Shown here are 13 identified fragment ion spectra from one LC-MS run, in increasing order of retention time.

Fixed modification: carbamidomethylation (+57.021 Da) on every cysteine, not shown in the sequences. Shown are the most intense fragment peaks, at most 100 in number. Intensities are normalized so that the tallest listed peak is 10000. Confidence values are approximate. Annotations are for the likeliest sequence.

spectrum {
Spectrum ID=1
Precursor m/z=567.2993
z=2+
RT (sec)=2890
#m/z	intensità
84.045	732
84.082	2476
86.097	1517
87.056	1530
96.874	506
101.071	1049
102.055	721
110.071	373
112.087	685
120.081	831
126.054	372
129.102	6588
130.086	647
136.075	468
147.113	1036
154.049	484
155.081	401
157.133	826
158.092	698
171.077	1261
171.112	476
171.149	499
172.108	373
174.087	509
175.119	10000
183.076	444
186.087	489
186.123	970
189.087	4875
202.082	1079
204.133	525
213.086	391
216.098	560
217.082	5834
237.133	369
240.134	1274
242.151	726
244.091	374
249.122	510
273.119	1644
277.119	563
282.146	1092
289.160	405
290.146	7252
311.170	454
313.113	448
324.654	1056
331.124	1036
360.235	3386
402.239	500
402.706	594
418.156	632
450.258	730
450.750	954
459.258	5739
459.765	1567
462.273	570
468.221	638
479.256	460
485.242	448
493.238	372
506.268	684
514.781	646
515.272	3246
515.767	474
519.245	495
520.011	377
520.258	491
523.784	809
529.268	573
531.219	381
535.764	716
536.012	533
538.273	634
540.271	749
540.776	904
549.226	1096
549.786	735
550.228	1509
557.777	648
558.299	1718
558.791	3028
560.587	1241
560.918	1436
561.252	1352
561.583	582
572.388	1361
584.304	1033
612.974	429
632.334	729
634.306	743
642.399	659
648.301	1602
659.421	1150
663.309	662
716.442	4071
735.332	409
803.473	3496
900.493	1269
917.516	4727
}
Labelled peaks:
- 84.045: imm(E-18)
- 84.082: imm(K-17)
- 86.097: imm(L/I)
- 87.056: imm(N)
- 102.055: imm(E)
- 112.087: imm(R-17)
- 158.092: y(1)-17
- 174.087: int(NS-28)
- 175.119: y(1)
- 186.123: int(GK)
- 189.087: a(2)
- 202.082: int(NS)
- 216.098: int(EN-28)
- 217.082: b(2)
- 244.091: int(EN)
- 313.113: b(3)-18
- 331.124: b(3)
- 360.235: y(3)
- 402.239: y(8)^2
- 418.156: b(4)
- 450.258: y(9)-18^2
- 450.750: y(9)-17^2
- 459.258: y(9)^2
- 514.781: y(10)-18^2
- 515.272: y(10)-17^2
- 523.784: y(10)^2
- 558.299: prec-18^2
- 558.791: prec-17^2
- 572.388: y(5)
- 642.399: y(6)-17
- 659.421: y(6)
- 716.442: y(7)
- 803.473: y(8)
- 900.493: y(9)-17
- 917.516: y(9)
Peptide call: SENSGSLVGKR (prob. 99%)

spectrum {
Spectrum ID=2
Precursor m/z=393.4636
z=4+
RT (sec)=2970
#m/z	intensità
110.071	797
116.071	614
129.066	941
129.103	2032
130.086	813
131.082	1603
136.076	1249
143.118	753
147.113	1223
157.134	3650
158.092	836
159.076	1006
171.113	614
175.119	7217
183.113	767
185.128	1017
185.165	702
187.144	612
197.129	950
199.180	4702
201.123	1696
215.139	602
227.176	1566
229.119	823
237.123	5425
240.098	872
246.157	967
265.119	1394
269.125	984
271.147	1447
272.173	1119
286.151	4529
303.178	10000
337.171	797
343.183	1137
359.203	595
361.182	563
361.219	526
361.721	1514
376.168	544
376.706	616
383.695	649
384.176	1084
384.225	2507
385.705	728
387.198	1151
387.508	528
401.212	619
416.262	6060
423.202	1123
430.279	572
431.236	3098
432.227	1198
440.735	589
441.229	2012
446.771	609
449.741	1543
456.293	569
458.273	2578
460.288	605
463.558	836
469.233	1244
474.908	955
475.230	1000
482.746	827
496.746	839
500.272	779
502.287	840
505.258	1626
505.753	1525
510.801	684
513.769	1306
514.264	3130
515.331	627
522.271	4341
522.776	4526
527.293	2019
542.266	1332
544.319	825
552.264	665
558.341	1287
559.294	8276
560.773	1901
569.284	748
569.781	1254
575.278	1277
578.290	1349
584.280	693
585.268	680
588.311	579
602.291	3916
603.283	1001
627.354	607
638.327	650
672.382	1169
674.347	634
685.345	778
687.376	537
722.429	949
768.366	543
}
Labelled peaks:
- 158.092: y(1)-17
- 175.119: y(1)
- 286.151: y(2)-17
- 303.178: y(2)
- 343.183: b(8)^3
- 376.706: b(6)-18^2
- 385.705: b(6)^2
- 401.212: y(6)^2
- 416.262: y(3)
- 440.735: b(7)-18^2
- 441.229: b(7)-17^2
- 449.741: b(7)^2
- 505.258: b(8)-18^2
- 505.753: b(8)-17^2
- 514.264: b(8)^2
- 527.293: y(4)-17
- 544.319: y(4)
- 569.284: b(9)-18^2
- 569.781: b(9)-17^2
- 578.290: b(9)^2
Peptide call: INRKEEQEQLQR (prob. 99%)

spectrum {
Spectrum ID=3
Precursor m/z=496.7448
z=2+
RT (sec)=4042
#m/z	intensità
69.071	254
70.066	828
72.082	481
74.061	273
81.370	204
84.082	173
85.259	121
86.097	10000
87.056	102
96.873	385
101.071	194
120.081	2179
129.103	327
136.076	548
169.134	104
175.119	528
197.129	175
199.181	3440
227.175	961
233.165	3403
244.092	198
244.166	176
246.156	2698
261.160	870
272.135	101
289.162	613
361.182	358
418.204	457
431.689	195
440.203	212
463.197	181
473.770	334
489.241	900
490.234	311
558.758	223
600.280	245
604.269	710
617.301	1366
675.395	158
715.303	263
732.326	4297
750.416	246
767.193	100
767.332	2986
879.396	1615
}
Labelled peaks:
- 86.097: imm(L/I)
- 87.056: imm(N)
- 101.071: imm(Q)
- 120.081: imm(F)
- 175.119: y(1)
- 233.165: a(2)
- 244.092: int(DQ)
- 261.160: b(2)
- 272.135: y(2)-17
- 289.162: y(2)
- 418.204: y(3)
- 431.689: y(7)-17^2
- 440.203: y(7)^2
- 489.241: y(4)
- 600.280: y(5)-17
- 617.301: y(5)
- 715.303: y(6)-17
- 732.326: y(6)
- 879.396: y(7)
Peptide call: IFDQAENR (prob. 99%)

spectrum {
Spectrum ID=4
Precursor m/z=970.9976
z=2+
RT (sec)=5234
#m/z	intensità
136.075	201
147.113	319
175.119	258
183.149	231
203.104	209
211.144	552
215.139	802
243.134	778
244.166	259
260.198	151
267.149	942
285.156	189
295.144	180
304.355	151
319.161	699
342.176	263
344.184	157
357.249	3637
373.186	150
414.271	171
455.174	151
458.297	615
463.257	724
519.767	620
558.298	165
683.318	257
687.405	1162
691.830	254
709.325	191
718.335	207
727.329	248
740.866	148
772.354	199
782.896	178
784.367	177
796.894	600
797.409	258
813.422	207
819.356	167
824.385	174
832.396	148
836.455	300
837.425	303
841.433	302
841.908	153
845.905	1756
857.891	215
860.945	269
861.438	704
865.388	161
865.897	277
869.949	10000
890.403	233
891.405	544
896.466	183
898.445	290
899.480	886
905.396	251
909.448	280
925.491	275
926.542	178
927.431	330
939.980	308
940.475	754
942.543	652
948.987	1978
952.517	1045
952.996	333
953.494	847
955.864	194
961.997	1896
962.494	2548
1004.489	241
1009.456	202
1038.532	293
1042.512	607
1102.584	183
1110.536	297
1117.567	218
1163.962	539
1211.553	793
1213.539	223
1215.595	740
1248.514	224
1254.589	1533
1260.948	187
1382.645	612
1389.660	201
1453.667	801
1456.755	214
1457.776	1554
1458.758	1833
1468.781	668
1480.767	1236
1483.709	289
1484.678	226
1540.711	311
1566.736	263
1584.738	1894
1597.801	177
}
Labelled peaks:
- 147.113: y(1)
- 183.149: int(PI-28)
- 203.104: b(2)
- 211.144: int(PI)
- 260.198: y(2)
- 357.249: y(3)
- 458.297: y(4)
- 683.318: b(12)-17^2
- 687.405: y(6)
- 691.830: b(12)^2
- 784.367: b(14)-17^2
- 832.396: b(15)-18^2
- 860.945: y(15)-18^2
- 861.438: y(15)-17^2
- 869.949: y(15)^2
- 899.480: y(8)
- 961.997: prec-18^2
- 962.494: prec-17^2
- 1042.512: b(9)
- 1254.589: b(11)
- 1382.645: b(12)
- 1483.709: b(13)
- 1566.736: b(14)-18
- 1584.738: b(14)
Peptide call: TTPGCQQLRPDQTTPIK (prob. 99%)

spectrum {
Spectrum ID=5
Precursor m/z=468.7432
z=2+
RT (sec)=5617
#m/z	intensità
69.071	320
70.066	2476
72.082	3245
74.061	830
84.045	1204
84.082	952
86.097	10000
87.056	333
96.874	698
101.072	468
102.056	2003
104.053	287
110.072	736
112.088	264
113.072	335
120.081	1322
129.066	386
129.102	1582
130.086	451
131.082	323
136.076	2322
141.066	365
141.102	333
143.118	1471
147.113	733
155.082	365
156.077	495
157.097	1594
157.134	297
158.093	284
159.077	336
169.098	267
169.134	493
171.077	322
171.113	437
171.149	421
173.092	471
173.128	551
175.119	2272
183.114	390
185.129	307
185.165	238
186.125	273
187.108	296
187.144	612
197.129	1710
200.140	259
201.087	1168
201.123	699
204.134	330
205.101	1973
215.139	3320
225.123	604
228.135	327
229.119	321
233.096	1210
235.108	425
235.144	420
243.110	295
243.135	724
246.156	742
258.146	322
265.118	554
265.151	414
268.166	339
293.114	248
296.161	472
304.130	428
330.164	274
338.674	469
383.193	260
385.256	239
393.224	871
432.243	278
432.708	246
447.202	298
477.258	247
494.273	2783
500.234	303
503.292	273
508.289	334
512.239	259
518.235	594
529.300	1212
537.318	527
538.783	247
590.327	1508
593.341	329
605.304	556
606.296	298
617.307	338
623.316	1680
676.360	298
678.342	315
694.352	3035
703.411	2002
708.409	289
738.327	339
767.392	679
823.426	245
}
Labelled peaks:
- 74.061: imm(T)
- 84.045: imm(E-18)
- 86.097: imm(L/I)
- 102.056: a(1)
- 112.088: imm(R-17)
- 120.081: imm(F)
- 158.093: y(1)-17
- 175.119: y(1)
- 215.139: a(2)
- 225.123: b(2)-18
- 243.135: b(2)
- 246.156: y(2)
- 296.161: b(3)-18
- 338.674: y(6)-18^2
- 393.224: y(3)
- 494.273: y(4)
- 605.304: y(5)-18
- 623.316: y(5)
- 694.352: y(6)
Peptide call: ELAETFAR (prob. 99%)

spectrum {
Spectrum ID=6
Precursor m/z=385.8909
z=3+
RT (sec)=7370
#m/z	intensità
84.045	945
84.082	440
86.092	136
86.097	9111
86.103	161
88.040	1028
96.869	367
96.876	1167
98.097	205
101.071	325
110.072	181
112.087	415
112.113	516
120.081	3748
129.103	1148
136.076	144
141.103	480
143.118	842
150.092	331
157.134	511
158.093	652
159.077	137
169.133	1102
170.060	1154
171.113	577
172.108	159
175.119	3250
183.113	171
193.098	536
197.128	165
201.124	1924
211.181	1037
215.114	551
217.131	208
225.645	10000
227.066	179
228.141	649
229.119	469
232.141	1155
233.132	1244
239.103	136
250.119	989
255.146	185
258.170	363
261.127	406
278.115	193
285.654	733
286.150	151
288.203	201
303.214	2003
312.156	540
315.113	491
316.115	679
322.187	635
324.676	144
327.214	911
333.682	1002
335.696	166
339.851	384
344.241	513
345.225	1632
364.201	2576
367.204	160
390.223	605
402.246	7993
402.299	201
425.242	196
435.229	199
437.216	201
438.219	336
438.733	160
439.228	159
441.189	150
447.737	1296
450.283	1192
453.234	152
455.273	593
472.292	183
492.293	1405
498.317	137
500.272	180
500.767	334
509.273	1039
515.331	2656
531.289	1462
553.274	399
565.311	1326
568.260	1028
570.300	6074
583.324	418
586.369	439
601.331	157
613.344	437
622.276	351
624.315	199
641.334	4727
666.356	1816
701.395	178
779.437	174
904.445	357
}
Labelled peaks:
- 84.045: imm(Q-17)
- 86.097: imm(L/I)
- 88.040: imm(D)
- 101.071: imm(Q)
- 112.087: imm(R-17)
- 143.118: int(GL-28)
- 158.093: y(1)-17
- 171.113: int(GL)
- 175.119: y(1)
- 215.114: y(2)-17
- 228.141: b(4)^2
- 232.141: y(2)
- 258.170: y(5)^2
- 285.654: b(5)^2
- 327.214: b(3)
- 345.225: y(3)
- 402.246: y(4)
- 455.273: b(4)
- 515.331: y(5)
- 553.274: b(5)-17
- 570.300: b(5)
- 586.369: y(6)
- 613.344: a(6)
- 624.315: b(6)-17
- 641.334: b(6)
- 701.395: y(7)
Peptide call: RGLQDALGLGR (prob. 99%)

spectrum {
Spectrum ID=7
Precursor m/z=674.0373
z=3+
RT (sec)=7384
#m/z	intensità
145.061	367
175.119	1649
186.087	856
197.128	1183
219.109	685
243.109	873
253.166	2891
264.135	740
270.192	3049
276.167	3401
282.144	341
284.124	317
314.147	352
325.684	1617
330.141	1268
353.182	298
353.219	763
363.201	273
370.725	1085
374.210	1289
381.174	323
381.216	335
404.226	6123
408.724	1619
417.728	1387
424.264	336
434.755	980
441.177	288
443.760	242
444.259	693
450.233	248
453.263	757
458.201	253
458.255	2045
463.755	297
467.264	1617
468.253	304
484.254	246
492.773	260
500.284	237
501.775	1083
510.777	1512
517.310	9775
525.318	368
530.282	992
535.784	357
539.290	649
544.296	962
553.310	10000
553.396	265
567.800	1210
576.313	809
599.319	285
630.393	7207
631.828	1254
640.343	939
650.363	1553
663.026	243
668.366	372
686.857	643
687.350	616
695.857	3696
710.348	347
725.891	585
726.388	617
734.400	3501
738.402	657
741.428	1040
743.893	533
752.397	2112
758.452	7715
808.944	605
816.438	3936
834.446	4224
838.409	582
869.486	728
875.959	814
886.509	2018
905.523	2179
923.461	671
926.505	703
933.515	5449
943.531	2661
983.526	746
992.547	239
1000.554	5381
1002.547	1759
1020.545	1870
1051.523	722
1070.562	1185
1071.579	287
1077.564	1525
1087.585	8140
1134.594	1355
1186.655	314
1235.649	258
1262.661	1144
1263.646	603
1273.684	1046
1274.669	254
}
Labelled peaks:
- 145.061: int(SG)
- 175.119: y(1)
- 186.087: int(GQ)
- 243.109: int(GGQ)
- 253.166: b(2)-17
- 264.135: int(PPS-18)
- 270.192: b(2)
- 276.167: y(2)
- 282.144: int(PPS)
- 284.124: int(PGE)
- 314.147: int(GQQ)
- 325.684: b(6)^2
- 330.141: int(SGGQ)
- 370.725: y(6)-18^2
- 374.210: b(7)^2
- 381.174: int(PGEP)
- 381.216: int(PPSV)
- 404.226: y(3)
- 408.724: b(8)-18^2
- 417.728: b(8)^2
- 424.264: b(4)
- 434.755: y(7)-18^2
- 443.760: y(7)^2
- 458.255: b(9)-18^2
- 463.755: y(8)-17^2
- 467.264: b(9)^2
- 500.284: y(4)-17
- 501.775: b(10)-18^2
- 510.777: b(10)^2
- 517.310: y(4)
- 525.318: a(5)
- 530.282: b(11)-18^2
- 535.784: y(10)-17^2
- 539.290: b(11)^2
- 544.296: y(10)^2
- 553.310: b(5)
- 567.800: b(12)^2
- 630.393: y(5)
- 631.828: b(13)^2
- 650.363: b(6)
- 668.366: prec-17^3
- 686.857: b(14)-18^2
- 687.350: b(14)-17^2
- 695.857: b(14)^2
- 725.891: y(14)-17^2
- 726.388: y(14)-17^2 isotope
- 734.400: y(14)^2
- 741.428: y(6)-17
- 743.893: b(15)-17^2
- 752.397: b(15)^2
- 758.452: y(6)
- 808.944: b(16)^2
- 816.438: b(8)-18
- 834.446: b(8)
- 869.486: y(7)-17
- 875.959: y(17)^2
- 886.509: y(7)
- 905.523: a(9)
- 926.505: y(8)-17
- 933.515: b(9)
- 943.531: y(8)
- 983.526: y(9)-17
- 992.547: a(10)
- 1000.554: y(9)
- 1020.545: b(10)
- 1070.562: y(10)-17
- 1077.564: b(11)
- 1087.585: y(10)
- 1134.594: b(12)
- 1186.655: y(11)
- 1262.661: b(13)
- 1273.684: y(12)
Peptide call: LRPGEPPSVSGGQQLLQTR (prob. 99%)

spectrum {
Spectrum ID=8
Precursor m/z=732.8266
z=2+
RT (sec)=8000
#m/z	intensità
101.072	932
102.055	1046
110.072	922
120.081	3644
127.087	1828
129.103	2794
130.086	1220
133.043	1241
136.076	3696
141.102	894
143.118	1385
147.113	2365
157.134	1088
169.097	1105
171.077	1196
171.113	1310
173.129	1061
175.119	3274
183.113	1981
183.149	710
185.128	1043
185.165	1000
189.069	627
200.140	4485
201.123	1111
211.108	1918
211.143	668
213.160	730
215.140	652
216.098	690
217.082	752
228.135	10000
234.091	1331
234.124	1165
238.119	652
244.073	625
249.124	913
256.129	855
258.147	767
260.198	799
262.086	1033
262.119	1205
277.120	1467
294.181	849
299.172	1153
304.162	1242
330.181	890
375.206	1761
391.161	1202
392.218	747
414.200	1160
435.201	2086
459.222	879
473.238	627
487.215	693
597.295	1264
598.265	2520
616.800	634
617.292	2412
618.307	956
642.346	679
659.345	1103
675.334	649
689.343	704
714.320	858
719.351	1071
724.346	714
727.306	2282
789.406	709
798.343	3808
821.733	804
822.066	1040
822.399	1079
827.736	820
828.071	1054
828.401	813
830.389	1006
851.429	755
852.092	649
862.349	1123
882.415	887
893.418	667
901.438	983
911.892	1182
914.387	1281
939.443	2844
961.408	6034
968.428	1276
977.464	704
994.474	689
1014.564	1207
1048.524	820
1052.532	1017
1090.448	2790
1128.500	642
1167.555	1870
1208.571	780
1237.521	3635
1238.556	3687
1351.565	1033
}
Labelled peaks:
- 101.072: imm(Q)
- 102.055: imm(E)
- 120.081: imm(F)
- 129.103: y(1)-18
- 130.086: y(1)-17
- 133.043: imm(C(cam))
- 136.076: imm(Y)
- 147.113: y(1)
- 200.140: a(2)
- 211.108: b(2)-17
- 228.135: b(2)
- 258.147: y(2)-17
- 375.206: b(3)
- 391.161: y(6)-17^2
- 435.201: y(3)
- 487.215: b(4)-17
- 598.265: y(4)
- 727.306: y(5)
- 798.343: y(6)
- 961.408: y(7)
- 1090.448: y(8)
- 1237.521: y(9)
- 1351.565: y(10)
Peptide call: INFEYAEYCQK (prob. 99%)

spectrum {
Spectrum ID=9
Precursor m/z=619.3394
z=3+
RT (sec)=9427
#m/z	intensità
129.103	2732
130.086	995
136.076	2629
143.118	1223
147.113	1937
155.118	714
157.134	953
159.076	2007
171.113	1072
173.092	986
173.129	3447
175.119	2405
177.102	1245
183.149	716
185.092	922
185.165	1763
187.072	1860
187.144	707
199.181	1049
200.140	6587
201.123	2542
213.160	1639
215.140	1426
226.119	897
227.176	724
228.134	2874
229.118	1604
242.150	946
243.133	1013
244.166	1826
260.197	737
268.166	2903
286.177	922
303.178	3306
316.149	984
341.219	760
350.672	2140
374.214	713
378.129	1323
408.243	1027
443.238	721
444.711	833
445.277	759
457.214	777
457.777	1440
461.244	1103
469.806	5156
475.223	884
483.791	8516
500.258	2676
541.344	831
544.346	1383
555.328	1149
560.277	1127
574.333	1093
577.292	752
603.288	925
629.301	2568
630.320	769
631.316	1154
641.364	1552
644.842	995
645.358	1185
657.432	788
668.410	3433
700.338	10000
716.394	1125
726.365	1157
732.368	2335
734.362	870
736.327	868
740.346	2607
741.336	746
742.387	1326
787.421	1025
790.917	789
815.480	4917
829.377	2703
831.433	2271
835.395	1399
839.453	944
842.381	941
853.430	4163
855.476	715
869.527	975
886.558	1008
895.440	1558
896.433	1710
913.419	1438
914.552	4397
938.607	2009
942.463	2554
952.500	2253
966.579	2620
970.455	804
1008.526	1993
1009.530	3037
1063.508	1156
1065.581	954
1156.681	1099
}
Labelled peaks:
- 175.119: y(1)
- 303.178: y(2)
- 350.672: y(6)^2
- 408.243: b(7)^2
- 457.214: y(4)-18
- 457.777: b(8)^2
- 475.223: y(4)
- 555.328: b(5)
- 603.288: y(5)
- 645.358: int(PSTLFV)
- 668.410: b(6)
- 700.338: y(6)
- 815.480: b(7)
- 829.377: y(7)
- 914.552: b(8)
- 942.463: y(8)
- 1156.681: b(10)
Peptide call: RLPSTLFVIEPQGDQR (prob. 99%)

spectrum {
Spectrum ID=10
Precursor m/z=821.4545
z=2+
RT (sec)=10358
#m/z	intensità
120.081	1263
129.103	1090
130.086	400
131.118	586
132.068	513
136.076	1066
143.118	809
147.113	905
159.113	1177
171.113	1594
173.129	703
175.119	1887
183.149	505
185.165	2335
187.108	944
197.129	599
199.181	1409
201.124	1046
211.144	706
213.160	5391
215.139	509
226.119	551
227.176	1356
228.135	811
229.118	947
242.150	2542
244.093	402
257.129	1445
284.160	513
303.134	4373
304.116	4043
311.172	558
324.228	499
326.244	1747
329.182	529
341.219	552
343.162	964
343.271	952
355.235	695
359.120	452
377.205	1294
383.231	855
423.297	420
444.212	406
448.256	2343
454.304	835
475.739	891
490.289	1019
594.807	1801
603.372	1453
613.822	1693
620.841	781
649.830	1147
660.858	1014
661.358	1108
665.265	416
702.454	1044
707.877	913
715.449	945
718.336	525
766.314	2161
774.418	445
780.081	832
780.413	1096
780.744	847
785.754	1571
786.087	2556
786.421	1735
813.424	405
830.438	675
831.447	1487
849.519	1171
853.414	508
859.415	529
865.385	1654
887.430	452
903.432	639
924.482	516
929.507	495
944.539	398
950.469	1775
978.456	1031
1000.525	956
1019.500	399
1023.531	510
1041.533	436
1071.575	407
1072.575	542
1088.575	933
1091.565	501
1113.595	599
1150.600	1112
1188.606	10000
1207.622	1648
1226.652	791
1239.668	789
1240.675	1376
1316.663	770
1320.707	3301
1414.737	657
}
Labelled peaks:
- 175.119: y(1)
- 185.165: a(2)
- 213.160: b(2)
- 244.093: int(AGD)
- 324.228: int(PLL)
- 326.244: b(3)
- 355.235: int(LLQ)
- 423.297: int(PLLV)
- 454.304: b(4)
- 594.807: y(11)^2
- 649.830: y(12)-18^2
- 665.265: y(6)
- 766.314: y(7)
- 865.385: y(8)
- 1188.606: y(11)
- 1316.663: y(12)
Peptide call: VLLQPLLVTCSAGDR (prob. 99%)

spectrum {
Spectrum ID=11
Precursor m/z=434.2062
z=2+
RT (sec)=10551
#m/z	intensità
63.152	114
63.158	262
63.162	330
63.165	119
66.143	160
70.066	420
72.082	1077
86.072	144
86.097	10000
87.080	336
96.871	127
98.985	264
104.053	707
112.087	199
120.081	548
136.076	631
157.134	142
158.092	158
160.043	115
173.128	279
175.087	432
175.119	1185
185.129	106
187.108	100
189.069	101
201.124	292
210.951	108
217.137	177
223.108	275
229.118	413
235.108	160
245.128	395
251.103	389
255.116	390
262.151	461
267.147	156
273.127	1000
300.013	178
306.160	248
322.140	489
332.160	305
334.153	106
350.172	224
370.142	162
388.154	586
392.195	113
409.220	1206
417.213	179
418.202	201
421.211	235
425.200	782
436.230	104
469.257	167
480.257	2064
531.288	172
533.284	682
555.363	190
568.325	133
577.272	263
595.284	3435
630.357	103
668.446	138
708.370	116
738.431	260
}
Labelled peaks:
- 72.082: imm(V)
- 104.053: imm(M)
- 112.087: imm(R-17)
- 120.081: imm(F)
- 158.092: y(1)-17
- 175.119: y(1)
- 255.116: b(2)-18
- 262.151: y(2)
- 273.127: b(2)
- 392.195: y(3)-17
- 409.220: y(3)
- 425.200: prec-18^2
- 577.272: y(5)-18
- 595.284: y(5)
Peptide call: [Acetyl]-MVEGFSR (prob. 95%)

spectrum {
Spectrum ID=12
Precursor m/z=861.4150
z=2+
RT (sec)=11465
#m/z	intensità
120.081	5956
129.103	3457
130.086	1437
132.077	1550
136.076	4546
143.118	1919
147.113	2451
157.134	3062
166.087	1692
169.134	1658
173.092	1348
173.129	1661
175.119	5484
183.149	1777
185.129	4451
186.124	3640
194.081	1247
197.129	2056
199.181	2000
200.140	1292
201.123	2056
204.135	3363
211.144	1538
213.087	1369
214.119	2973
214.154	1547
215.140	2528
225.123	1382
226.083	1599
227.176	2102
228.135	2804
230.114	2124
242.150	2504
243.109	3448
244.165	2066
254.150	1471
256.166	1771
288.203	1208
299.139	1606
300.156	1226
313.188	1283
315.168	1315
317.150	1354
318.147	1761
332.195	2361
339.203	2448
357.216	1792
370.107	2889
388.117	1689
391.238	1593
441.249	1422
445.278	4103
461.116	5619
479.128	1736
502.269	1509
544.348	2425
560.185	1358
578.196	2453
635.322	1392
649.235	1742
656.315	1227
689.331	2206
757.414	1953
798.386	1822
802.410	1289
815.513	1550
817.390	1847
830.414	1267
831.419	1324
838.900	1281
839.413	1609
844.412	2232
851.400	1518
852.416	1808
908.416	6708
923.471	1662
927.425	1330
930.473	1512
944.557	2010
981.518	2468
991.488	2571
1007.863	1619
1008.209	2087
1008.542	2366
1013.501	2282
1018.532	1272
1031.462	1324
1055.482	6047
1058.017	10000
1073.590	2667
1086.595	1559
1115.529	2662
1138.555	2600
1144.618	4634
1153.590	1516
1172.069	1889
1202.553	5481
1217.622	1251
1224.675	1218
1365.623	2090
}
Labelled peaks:
- 120.081: imm(F)
- 136.076: imm(Y)
- 157.134: a(2)
- 175.119: y(1)
- 185.129: b(2)
- 256.166: b(3)
- 288.203: y(2)
- 339.203: b(4)-18
- 357.216: b(4)
- 502.269: b(5)-18
- 635.322: y(5)
- 817.390: y(14)-17^2
- 844.412: y(8)-64
- 851.400: y(7)
- 852.416: prec-18^2
- 908.416: y(8)
- 991.488: y(9)-64
- 1055.482: y(9)
- 1138.555: y(10)-64
- 1202.553: y(10)
- 1365.623: y(11)
Peptide call: ALATYFFGSEEAM[Oxidation]IR (prob. 99%)

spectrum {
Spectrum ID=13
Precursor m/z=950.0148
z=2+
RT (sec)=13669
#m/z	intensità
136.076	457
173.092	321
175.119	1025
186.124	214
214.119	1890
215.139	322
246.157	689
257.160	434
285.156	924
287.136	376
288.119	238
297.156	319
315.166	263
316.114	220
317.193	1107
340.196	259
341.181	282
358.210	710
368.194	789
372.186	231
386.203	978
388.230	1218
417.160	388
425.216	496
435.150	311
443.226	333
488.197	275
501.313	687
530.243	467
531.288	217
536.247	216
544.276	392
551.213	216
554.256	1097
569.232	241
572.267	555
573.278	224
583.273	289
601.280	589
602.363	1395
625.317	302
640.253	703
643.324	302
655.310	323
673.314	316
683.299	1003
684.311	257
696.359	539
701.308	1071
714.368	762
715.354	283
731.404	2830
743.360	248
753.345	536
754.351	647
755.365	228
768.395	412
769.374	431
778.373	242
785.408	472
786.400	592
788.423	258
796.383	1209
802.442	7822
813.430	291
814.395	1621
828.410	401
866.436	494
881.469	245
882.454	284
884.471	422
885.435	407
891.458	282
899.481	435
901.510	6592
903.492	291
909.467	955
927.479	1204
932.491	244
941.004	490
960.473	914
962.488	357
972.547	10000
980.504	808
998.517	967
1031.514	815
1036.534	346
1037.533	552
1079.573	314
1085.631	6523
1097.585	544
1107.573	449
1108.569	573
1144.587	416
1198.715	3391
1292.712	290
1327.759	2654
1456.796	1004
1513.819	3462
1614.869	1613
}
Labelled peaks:
- 173.092: int(AT)
- 175.119: y(1)
- 186.124: a(3)
- 214.119: b(3)
- 215.139: int(TL)
- 246.157: y(2)
- 257.160: a(4)
- 285.156: b(4)
- 288.119: int(TGE)
- 316.114: int(GEE)
- 317.193: y(3)
- 358.210: a(5)
- 368.194: b(5)-18
- 386.203: b(5)
- 388.230: y(4)
- 417.160: int(TGEE)
- 425.216: b(6)-18
- 443.226: b(6)
- 501.313: y(5)
- 544.276: a(7)
- 554.256: b(7)-18
- 572.267: b(7)
- 602.363: y(6)
- 673.314: a(8)
- 683.299: b(8)-18
- 701.308: b(8)
- 731.404: y(7)
- 785.408: y(8)-17
- 786.400: a(9)
- 796.383: b(9)-18
- 802.442: y(8)
- 814.395: b(9)
- 899.481: a(10)
- 901.510: y(9)
- 909.467: b(10)-18
- 927.479: b(10)
- 941.004: prec-18^2
- 972.547: y(10)
- 980.504: b(11)-18
- 998.517: b(11)
- 1079.573: b(12)-18
- 1085.631: y(11)
- 1097.585: b(12)
- 1198.715: y(12)
- 1327.759: y(13)
- 1456.796: y(14)
- 1513.819: y(15)
- 1614.869: y(16)
Peptide call: GGVATGEELLAVAETLAAAR (prob. 99%)

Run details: Sample conditions: organism: Synechococcus; treatment: cyanophage infection. Peptides were produced with trypsin as the protease. Instrument used: Q Exactive. Fragmentation used: HCD.